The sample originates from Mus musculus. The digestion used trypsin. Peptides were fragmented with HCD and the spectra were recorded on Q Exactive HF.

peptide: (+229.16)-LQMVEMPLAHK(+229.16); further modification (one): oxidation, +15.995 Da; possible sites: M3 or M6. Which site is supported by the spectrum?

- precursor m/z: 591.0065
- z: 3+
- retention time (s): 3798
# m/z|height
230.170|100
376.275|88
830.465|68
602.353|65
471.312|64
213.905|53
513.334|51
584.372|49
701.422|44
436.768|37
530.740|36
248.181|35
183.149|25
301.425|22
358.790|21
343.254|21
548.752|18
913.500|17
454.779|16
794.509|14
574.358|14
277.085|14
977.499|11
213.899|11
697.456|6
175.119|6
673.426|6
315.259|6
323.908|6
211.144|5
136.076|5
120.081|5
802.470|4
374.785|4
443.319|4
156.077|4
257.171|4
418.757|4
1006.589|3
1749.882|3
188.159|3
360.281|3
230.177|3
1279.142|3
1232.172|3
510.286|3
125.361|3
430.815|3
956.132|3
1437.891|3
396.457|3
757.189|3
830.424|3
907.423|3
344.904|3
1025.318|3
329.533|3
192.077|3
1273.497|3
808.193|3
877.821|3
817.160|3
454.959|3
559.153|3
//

Localized to M6: (+229.16)-LQMVEM(+15.99)PLAHK(+229.16). Placement on M6 fits b(3) at 602.353, b(4) at 701.422 and b(5) at 830.465; placement on M3 does not.

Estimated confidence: 99%
Peak assignments: 230.170 (cleaved tag) | 376.275 (y(1)) | 830.465 (b(5)) | 602.353 (b(3)) | 471.312 (b(2)) | 513.334 (y(2)) | 584.372 (y(3)) | 701.422 (b(4)) | 183.149 (internal PL-CO) | 343.254 (b(1)) | 913.500 (b(6)-CH4SO) | 794.509 (y(5)) | 574.358 (a(3)) | 277.085 (internal EM(+15.99)) | 977.499 (b(6)) | 697.456 (y(4)) | 673.426 (a(4)) | 315.259 (a(1)) | 211.144 (internal PL) | 802.470 (a(5)) | 443.319 (a(2)) | 257.171 (y(2)^2) | 1006.589 (y(7)-CH4SO)